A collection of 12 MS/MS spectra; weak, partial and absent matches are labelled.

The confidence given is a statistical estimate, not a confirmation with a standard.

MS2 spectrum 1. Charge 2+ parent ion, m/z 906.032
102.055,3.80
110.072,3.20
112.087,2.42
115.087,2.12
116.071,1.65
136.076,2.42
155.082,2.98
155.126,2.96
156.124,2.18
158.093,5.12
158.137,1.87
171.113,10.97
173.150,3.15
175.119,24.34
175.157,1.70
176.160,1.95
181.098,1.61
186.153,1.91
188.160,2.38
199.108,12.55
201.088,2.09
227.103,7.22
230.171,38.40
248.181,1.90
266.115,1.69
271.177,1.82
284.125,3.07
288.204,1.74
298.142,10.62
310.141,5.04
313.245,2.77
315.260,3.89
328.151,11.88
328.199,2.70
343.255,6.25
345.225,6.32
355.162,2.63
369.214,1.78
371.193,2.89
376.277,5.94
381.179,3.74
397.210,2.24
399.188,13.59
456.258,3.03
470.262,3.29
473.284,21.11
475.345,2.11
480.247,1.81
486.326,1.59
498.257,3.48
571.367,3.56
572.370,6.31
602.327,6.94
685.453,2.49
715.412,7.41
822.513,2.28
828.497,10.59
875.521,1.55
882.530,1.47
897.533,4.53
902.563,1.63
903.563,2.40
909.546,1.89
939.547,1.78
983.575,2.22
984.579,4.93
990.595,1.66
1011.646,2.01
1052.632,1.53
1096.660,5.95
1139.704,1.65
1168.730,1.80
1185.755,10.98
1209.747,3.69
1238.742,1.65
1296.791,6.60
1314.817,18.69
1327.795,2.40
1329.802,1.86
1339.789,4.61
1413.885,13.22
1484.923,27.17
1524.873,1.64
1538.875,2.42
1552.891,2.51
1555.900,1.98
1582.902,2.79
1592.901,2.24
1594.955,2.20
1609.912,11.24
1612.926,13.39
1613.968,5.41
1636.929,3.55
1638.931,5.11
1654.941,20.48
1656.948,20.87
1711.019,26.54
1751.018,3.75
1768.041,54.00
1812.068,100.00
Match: TPEAVQK[TMT6plex]LLEQGLR [99%]
Modified residues: a TMT 6/10/11-plex tag on K7; Calculated monoisotopic mass: 1810.0515 Da; Intensity explained: 36%; Species: Homo sapiens
Fragment matches: 102.055 imm E, 112.087 imm R-17, 158.093 y1-17, 171.113 a2, 175.119 y1, 181.098 b2-18, 199.108 b2, 230.171 cleaved tag, 271.177 y2-17, 288.204 y2, 298.142 internal-PEA, 310.141 b3-18, 328.151 b3, 328.199 y3-17, 345.225 y3, 371.193 a4, 381.179 b4-18, 397.210 internal-PEAV, 399.188 b4, 456.258 y4-17, 470.262 a5, 473.284 y4, 480.247 b5-18, 498.257 b5, 602.327 y5, 715.412 y6, 828.497 y7, 882.530 internal-PEAVQK[TMT6plex], 983.575 b7, 1096.660 b8, 1168.730 y8-17, 1185.755 y8, 1209.747 b9, 1296.791 y9-17, 1594.955 y12-18

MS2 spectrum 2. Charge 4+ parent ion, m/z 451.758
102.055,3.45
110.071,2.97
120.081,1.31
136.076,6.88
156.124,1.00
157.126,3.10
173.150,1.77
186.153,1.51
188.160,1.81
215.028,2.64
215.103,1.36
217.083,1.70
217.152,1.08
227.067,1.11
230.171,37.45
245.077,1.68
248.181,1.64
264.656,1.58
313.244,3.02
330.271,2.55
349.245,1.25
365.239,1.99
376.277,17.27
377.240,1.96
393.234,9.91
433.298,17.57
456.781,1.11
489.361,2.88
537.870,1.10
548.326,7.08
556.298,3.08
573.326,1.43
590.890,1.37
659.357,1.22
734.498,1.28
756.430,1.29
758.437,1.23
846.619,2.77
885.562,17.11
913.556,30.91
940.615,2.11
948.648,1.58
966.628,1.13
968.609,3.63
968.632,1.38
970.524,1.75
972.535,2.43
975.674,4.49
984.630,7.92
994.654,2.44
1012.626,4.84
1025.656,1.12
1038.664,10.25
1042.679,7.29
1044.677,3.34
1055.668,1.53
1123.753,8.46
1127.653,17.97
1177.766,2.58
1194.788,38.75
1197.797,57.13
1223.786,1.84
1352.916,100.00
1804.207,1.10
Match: [TMT6plex]-YYK[TMT6plex]VDEN[Deamidated]GK[TMT6plex] [99%]
Modified residues: a TMT 6/10/11-plex tag on the N-terminus, a TMT 6/10/11-plex tag on K3, deamidation on N7 and a TMT 6/10/11-plex tag on K9; Calculated monoisotopic mass: 1803.0023 Da; Intensity explained: 38%; Species: Homo sapiens
Fragment matches: 102.055 imm E, 136.076 imm Y, 217.152 y2^2, 230.171 cleaved tag, 365.239 a1, 376.277 y1, 393.234 b1, 433.298 y2, 548.326 y3, 556.298 b2, 659.357 y4-18, 885.562 a3, 913.556 b3, 984.630 a4, 1012.626 b4, 1127.653 b5

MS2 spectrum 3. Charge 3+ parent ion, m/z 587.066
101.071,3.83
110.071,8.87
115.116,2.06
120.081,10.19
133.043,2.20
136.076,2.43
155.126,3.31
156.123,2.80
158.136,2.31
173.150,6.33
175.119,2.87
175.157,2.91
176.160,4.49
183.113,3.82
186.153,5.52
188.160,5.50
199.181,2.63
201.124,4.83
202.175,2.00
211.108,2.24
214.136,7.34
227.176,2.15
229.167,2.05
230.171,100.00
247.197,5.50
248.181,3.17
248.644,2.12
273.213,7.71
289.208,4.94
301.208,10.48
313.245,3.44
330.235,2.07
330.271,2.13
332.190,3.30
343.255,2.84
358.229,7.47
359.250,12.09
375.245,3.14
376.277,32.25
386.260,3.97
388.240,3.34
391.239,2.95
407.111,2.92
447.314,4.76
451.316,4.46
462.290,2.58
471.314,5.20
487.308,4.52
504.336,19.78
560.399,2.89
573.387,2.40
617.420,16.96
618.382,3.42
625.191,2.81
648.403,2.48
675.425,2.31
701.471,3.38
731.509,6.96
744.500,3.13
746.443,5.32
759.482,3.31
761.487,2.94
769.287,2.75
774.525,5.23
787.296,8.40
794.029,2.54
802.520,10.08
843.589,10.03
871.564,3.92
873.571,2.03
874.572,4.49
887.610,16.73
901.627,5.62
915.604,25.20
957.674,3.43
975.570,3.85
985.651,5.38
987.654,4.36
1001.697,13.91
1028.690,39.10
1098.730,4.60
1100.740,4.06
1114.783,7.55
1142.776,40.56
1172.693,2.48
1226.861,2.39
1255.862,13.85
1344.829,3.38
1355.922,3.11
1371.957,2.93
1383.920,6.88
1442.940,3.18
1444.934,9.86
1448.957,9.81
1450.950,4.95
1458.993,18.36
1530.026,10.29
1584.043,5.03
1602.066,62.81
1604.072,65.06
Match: [TMT6plex]-ASGK[TMT6plex]LLLLQK[TMT6plex] via the M+1 peak [99%]
Modified residues: a TMT 6/10/11-plex tag on the N-terminus, a TMT 6/10/11-plex tag on K4 and a TMT 6/10/11-plex tag on K10; Calculated monoisotopic mass: 1757.1747 Da; Intensity explained: 37%; Species: Homo sapiens
Fragment matches: 101.071 imm Q, 230.171 cleaved tag, 273.213 a1, 301.208 b1, 359.250 y1-17, 376.277 y1, 388.240 b2, 487.308 y2-17, 504.336 y2, 617.420 y3, 774.525 a4, 802.520 b4, 843.589 y5, 887.610 a5, 915.604 b5, 1028.690 b6

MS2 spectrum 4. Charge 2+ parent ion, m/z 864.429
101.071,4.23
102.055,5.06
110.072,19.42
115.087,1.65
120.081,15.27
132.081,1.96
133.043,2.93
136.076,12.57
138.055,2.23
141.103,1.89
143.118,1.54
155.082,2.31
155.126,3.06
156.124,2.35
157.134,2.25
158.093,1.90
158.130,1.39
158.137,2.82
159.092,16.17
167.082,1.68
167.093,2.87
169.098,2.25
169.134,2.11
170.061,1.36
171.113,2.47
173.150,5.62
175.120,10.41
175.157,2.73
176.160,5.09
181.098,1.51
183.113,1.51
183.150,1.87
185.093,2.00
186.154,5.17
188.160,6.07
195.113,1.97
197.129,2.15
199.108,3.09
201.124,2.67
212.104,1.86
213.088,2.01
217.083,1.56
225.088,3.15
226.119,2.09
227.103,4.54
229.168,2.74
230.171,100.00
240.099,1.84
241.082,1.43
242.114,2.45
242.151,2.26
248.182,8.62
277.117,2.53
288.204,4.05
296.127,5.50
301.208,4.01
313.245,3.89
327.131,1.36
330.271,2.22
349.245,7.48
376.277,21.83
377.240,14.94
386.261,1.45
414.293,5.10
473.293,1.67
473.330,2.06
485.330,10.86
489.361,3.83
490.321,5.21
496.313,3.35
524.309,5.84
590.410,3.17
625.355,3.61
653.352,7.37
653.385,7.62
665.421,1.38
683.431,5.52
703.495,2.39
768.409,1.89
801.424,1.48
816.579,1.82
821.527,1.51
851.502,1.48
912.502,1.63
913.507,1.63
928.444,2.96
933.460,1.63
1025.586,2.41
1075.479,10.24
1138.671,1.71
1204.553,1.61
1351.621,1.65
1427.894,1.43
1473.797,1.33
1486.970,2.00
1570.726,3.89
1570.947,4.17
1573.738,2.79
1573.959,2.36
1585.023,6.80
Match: [TMT6plex]-FFEFC[Carbamidomethyl]DYNK[TMT6plex] [99%]
Modified residues: a TMT 6/10/11-plex tag on the N-terminus, carbamidomethylation on C5 and a TMT 6/10/11-plex tag on K9; Calculated monoisotopic mass: 1726.8431 Da; Intensity explained: 47%; Species: Homo sapiens
Fragment matches: 102.055 imm E, 120.081 imm F, 133.043 imm C(cam), 136.076 imm Y, 230.171 cleaved tag, 349.245 a1, 376.277 y1, 377.240 b1, 473.293 y2-17, 490.321 y2, 496.313 a2, 524.309 b2, 625.355 a3, 653.352 b3, 653.385 y3, 768.409 y4, 928.444 y5, 1075.479 b6, 1204.553 y7, 1351.621 y8

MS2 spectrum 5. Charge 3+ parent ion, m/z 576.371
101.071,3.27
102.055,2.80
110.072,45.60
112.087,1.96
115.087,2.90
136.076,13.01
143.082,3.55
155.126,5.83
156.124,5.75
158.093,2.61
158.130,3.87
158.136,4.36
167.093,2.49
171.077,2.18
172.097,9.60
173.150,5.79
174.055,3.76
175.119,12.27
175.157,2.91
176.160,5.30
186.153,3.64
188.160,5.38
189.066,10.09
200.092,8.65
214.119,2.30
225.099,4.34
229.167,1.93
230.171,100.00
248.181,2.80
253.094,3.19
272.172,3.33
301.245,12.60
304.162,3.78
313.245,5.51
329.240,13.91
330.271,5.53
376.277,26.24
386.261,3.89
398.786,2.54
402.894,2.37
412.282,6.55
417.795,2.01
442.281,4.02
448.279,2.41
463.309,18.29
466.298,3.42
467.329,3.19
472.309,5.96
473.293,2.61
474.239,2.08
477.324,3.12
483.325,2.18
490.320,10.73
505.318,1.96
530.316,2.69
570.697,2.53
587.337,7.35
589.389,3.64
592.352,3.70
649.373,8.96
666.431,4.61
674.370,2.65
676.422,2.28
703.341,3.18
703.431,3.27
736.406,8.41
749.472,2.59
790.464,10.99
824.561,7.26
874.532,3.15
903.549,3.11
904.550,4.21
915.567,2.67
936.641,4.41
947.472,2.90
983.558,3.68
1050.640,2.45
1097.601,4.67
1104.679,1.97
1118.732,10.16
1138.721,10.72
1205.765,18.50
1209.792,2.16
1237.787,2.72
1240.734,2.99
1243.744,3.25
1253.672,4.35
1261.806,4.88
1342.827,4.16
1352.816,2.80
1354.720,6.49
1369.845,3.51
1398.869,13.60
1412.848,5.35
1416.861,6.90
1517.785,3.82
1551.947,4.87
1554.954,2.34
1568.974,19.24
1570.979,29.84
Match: [TMT6plex]-VHK[TMT6plex]ISNVNK[TMT6plex] via the M+1 peak [99%]
Modified residues: a TMT 6/10/11-plex tag on the N-terminus, a TMT 6/10/11-plex tag on K3 and a TMT 6/10/11-plex tag on K9; Calculated monoisotopic mass: 1725.0870 Da; Intensity explained: 37%; Species: Homo sapiens
Fragment matches: 110.072 imm H, 230.171 cleaved tag, 301.245 a1, 329.240 b1, 376.277 y1, 412.282 b3^2, 466.298 b2, 472.309 y2-18, 473.293 y2-17, 490.320 y2, 589.389 y3, 703.431 y4, 790.464 y5, 903.549 y6, 904.550 y6 13C, 936.641 b4

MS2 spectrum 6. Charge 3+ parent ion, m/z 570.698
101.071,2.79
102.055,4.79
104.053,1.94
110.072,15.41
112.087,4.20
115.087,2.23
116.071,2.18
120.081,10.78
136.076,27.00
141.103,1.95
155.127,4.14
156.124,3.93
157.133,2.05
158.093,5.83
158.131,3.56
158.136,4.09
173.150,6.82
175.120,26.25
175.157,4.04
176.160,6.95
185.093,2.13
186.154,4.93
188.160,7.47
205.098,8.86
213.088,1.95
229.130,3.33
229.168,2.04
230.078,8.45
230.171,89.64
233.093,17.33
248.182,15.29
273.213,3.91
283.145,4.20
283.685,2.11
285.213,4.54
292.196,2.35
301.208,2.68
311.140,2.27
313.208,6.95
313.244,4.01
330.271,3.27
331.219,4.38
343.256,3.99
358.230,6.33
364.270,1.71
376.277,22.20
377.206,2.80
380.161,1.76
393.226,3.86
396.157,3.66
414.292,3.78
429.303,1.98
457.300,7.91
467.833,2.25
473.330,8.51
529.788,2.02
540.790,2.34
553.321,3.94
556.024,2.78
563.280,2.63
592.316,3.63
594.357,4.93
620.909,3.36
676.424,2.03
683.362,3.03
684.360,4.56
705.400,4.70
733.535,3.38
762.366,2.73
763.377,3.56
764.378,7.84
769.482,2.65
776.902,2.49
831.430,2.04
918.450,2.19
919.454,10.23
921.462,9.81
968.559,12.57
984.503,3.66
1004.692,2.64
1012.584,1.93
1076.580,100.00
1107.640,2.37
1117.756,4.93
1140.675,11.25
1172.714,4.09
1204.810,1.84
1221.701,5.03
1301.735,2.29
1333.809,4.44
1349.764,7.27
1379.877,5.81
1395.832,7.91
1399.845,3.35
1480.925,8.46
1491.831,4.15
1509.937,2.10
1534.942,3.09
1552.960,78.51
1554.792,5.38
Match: [TMT6plex]-TSSSLATVK[TMT6plex]K[TMT6plex] via the M+1 peak [70%]
Fragment matches: 230.171 cleaved tag, 331.219 b1, 376.277 y1, 592.316 b4, 705.400 b5, 733.535 y2, 1004.692 y5, 1204.810 y7, 1333.809 b9

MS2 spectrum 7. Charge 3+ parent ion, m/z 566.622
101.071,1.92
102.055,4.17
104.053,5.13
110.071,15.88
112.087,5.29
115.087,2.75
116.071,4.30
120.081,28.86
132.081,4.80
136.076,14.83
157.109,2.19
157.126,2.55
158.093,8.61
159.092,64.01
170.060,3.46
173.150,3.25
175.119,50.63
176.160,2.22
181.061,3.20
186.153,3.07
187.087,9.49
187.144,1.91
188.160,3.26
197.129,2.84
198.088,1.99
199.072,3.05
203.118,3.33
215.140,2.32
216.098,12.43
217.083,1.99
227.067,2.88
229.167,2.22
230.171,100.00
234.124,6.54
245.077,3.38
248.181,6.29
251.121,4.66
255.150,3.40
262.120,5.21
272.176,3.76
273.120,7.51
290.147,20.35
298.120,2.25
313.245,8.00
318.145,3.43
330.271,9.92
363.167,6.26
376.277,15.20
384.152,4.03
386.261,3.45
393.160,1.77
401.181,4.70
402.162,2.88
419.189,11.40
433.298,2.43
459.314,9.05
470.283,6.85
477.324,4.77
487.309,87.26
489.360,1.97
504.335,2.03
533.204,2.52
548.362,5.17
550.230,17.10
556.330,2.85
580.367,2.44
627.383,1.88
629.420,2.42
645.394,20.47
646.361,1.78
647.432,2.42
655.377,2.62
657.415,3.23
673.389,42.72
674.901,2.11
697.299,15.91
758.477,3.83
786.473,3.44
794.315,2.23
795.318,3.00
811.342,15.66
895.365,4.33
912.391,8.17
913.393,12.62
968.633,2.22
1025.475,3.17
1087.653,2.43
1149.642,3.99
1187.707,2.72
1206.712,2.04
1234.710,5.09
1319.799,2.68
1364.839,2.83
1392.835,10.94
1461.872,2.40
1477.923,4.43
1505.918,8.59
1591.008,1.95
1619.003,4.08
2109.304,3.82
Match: K[TMT6plex]EWLTNFMEDR [95%]; alternatively [TMT6plex]-KEWLTNFMEDR [5%]
Modified residues: a TMT 6/10/11-plex tag on K1; Calculated monoisotopic mass: 1696.8446 Da; Intensity explained: 71%
Fragment matches, assuming the first: 102.055 imm E, 104.053 imm M, 112.087 imm R-17, 120.081 imm F, 157.109 y1-18, 158.093 y1-17, 159.092 imm W, 175.119 y1, 187.144 internal-LT-28, 197.129 internal-LT-18, 198.088 internal-TN-18, 215.140 internal-LT, 216.098 internal-TN, 217.083 internal-ED-28, 227.067 internal-ED-18, 230.171 cleaved tag, 234.124 internal-NF-28, 245.077 internal-ED, 262.120 internal-NF, 273.120 y2-17, 290.147 y2, 330.271 a1, 363.167 internal-TNF, 393.160 internal-NFM, 401.181 y3-18, 402.162 y3-17, 419.189 y3, 459.314 a2, 470.283 b2-17, 487.309 b2, 533.204 y4-17, 550.230 y4, 645.394 a3, 655.377 b3-18, 673.389 b3, 697.299 y5, 758.477 a4, 786.473 b4, 794.315 y6-17, 811.342 y6, 895.365 y7-17, 912.391 y7, 1025.475 y8

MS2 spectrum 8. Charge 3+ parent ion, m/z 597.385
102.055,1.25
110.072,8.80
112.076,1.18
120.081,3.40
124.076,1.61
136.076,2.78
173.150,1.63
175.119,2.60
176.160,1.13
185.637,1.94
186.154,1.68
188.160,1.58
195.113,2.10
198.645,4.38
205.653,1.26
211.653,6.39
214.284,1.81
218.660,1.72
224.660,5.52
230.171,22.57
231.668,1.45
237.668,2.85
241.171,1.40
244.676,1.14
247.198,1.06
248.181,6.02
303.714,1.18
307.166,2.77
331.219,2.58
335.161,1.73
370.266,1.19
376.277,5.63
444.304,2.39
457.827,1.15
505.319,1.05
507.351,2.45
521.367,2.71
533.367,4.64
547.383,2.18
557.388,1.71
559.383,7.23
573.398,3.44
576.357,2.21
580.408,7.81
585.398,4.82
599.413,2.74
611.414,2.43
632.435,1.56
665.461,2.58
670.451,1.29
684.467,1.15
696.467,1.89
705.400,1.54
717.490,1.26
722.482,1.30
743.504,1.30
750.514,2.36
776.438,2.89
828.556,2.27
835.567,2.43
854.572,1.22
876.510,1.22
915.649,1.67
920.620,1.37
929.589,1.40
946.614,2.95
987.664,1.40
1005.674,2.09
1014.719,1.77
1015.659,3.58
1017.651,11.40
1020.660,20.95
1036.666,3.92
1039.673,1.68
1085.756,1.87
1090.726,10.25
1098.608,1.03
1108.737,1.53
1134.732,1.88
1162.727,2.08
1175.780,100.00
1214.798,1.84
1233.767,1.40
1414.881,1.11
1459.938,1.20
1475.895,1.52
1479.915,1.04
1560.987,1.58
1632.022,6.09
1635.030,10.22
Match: [TMT6plex]-TLIK[TMT6plex]VAEAEK[TMT6plex] via the M+1 peak [90%]
Modified residues: a TMT 6/10/11-plex tag on the N-terminus, a TMT 6/10/11-plex tag on K4 and a TMT 6/10/11-plex tag on K10; Calculated monoisotopic mass: 1788.1329 Da; Intensity explained: 12%; Species: Homo sapiens
Fragment matches: 102.055 imm E, 230.171 cleaved tag, 331.219 b1, 376.277 y1, 444.304 b2, 457.827 b4^2, 505.319 y2, 557.388 b3, 576.357 y3, 705.400 y4, 776.438 y5

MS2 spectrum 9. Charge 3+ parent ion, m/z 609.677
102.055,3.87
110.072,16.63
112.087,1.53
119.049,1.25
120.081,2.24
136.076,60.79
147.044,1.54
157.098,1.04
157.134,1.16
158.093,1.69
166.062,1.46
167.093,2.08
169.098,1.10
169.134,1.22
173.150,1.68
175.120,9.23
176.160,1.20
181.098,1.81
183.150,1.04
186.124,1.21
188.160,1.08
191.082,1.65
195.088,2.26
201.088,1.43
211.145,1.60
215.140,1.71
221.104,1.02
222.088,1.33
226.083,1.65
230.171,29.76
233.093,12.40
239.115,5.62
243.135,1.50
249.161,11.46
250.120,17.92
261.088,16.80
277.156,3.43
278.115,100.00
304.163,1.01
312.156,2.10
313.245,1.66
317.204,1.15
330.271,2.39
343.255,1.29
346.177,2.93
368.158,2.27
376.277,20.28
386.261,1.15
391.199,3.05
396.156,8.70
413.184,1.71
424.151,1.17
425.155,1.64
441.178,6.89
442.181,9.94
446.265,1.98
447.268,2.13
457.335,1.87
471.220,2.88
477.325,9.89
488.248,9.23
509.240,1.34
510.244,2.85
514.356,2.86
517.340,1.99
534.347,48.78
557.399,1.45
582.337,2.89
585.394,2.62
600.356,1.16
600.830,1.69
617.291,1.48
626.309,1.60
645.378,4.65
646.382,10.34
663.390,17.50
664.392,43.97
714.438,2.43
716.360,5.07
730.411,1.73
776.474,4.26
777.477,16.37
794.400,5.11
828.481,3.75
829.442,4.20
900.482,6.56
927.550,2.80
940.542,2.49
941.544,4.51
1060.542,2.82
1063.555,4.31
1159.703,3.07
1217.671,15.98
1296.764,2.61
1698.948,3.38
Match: K[TMT6plex]VGAENVAIVEPSER [90%]
Modified residues: a TMT 6/10/11-plex tag on K1; Calculated monoisotopic mass: 1826.0101 Da; Intensity explained: 15%; Species: Homo sapiens
Fragment matches: 102.055 imm E, 112.087 imm R-17, 158.093 y1-17, 175.120 y1, 230.171 cleaved tag, 304.163 y2, 330.271 a1, 391.199 y3, 457.335 b2, 471.220 y4-17, 488.248 y4, 514.356 b3, 557.399 a4, 585.394 b4, 617.291 y5, 714.438 b5, 716.360 y6, 828.481 b6, 829.442 y7, 900.482 y8, 927.550 b7

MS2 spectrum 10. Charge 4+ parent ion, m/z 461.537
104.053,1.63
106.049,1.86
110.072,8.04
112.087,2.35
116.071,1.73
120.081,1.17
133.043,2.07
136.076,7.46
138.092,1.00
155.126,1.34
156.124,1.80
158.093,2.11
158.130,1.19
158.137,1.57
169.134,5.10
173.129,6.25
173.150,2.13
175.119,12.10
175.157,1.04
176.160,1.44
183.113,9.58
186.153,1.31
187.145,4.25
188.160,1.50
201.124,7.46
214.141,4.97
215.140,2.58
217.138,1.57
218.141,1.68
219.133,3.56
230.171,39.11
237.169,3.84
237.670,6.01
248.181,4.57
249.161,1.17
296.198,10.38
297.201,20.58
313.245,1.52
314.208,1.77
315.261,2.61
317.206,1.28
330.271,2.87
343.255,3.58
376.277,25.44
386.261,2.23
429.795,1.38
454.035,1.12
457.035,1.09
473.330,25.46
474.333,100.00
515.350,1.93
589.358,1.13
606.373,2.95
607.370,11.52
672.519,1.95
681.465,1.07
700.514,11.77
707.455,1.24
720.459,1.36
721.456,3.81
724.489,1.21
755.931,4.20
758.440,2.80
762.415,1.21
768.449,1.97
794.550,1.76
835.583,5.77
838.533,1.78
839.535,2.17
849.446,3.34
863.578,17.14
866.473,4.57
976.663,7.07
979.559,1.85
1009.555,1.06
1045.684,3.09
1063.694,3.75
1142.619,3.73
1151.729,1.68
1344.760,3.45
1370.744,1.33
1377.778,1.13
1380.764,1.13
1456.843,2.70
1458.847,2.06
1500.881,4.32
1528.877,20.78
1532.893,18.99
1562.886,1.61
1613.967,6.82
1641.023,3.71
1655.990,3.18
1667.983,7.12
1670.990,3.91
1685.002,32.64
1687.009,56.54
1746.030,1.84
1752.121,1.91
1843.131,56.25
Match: [TMT6plex]-LK[TMT6plex]YISSC[Carbamidomethyl]K[TMT6plex]R via the M+1 peak [90%]
Modified residues: a TMT 6/10/11-plex tag on the N-terminus, a TMT 6/10/11-plex tag on K2, carbamidomethylation on C7 and a TMT 6/10/11-plex tag on K8; Calculated monoisotopic mass: 1841.1166 Da; Intensity explained: 20%; Species: Homo sapiens
Fragment matches: 112.087 imm R-17, 133.043 imm C(cam), 136.076 imm Y, 158.093 y1-17, 175.119 y1, 230.171 cleaved tag, 315.261 a1, 343.255 b1, 457.035 parent-17^4, 515.350 y2-17, 672.519 a2, 700.514 b2, 762.415 y4-17, 835.583 a3, 849.446 y5-17, 863.578 b3, 866.473 y5, 976.663 b4, 979.559 y6, 1045.684 b5-18, 1063.694 b5, 1142.619 y7

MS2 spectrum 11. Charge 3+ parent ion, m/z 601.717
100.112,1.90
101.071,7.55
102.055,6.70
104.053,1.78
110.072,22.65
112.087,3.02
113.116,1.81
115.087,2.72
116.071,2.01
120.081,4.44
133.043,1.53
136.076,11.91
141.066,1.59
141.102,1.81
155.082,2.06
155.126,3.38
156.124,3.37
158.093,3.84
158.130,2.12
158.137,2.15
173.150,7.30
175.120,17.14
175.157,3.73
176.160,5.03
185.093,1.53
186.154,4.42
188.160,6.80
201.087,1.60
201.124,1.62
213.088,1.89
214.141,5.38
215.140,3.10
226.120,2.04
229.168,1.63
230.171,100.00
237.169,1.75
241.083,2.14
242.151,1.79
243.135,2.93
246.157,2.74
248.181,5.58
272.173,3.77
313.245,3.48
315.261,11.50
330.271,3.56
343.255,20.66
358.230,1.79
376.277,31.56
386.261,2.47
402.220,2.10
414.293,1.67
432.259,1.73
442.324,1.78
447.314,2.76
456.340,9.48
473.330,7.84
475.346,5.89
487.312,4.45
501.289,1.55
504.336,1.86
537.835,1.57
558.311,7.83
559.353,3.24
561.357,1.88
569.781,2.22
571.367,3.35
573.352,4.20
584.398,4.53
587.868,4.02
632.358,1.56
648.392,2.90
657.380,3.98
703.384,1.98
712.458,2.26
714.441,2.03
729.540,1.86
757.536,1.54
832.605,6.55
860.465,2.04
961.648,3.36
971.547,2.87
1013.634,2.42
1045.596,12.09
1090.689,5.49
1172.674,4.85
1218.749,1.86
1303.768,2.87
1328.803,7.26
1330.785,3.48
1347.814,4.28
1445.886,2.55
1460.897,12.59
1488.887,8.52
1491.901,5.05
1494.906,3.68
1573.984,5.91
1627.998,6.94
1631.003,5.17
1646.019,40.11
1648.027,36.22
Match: [TMT6plex]-LLQQEEK[TMT6plex]VK[TMT6plex] via the M+1 peak [99%]
Modified residues: a TMT 6/10/11-plex tag on the N-terminus, a TMT 6/10/11-plex tag on K7 and a TMT 6/10/11-plex tag on K9; Calculated monoisotopic mass: 1801.1282 Da; Intensity explained: 36%; Species: Homo sapiens
Fragment matches: 101.071 imm Q, 102.055 imm E, 230.171 cleaved tag, 315.261 a1, 343.255 b1, 376.277 y1, 456.340 b2, 475.346 y2, 584.398 b3, 712.458 b4, 832.605 y3, 961.648 y4, 1090.689 y5, 1218.749 y6, 1328.803 y7-18

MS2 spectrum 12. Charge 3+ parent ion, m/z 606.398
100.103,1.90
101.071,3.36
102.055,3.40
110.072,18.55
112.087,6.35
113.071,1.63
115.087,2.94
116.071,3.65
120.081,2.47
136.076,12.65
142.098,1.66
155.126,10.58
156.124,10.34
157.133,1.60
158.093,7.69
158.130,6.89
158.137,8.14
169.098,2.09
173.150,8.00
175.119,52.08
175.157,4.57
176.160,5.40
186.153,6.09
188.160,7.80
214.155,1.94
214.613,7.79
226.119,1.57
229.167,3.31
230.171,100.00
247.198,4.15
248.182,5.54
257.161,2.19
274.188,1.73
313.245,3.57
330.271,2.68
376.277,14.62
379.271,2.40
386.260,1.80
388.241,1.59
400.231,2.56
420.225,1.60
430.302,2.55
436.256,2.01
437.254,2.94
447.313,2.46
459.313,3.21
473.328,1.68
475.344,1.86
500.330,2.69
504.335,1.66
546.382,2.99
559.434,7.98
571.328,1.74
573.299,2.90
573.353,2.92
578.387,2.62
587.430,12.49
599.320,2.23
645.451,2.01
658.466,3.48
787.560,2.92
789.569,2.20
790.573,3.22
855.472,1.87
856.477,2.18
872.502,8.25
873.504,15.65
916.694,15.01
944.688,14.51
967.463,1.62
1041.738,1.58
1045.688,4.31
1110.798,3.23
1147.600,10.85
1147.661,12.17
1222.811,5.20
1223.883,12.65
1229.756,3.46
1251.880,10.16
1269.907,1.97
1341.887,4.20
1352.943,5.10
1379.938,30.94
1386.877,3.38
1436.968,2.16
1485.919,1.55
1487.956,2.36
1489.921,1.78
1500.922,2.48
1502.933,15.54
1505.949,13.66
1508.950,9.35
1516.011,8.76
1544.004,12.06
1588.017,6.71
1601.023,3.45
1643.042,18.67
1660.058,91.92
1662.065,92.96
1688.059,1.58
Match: [TMT6plex]-K[TMT6plex]K[TMT6plex]PPIQYVR via the M+1 peak [99%]
Modified residues: a TMT 6/10/11-plex tag on the N-terminus, a TMT 6/10/11-plex tag on K1 and a TMT 6/10/11-plex tag on K2; Calculated monoisotopic mass: 1815.1703 Da; Intensity explained: 38%; Species: Homo sapiens
Fragment matches: 101.071 imm Q, 112.087 imm R-17, 136.076 imm Y, 158.093 y1-17, 175.119 y1, 230.171 cleaved tag, 257.161 y2-17, 274.188 y2, 420.225 y3-17, 436.256 internal-PPIQ, 437.254 y3, 559.434 a1, 587.430 b1, 599.320 internal-PPIQY, 855.472 y7-17, 856.477 y7-17 13C, 872.502 y7, 873.504 y7 13C, 916.694 a2, 944.688 b2, 1041.738 b3, 1223.883 a5, 1229.756 y8, 1251.880 b5, 1379.938 b6

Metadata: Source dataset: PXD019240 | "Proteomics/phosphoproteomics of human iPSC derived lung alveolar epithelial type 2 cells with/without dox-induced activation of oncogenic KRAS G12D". The sample was sourced from Homo sapiens. Enzyme: trypsin. Instrument of acquisition: Q Exactive HF-X. Processing: isotope clusters collapsed and converted to charge 1; other peaks left as measured.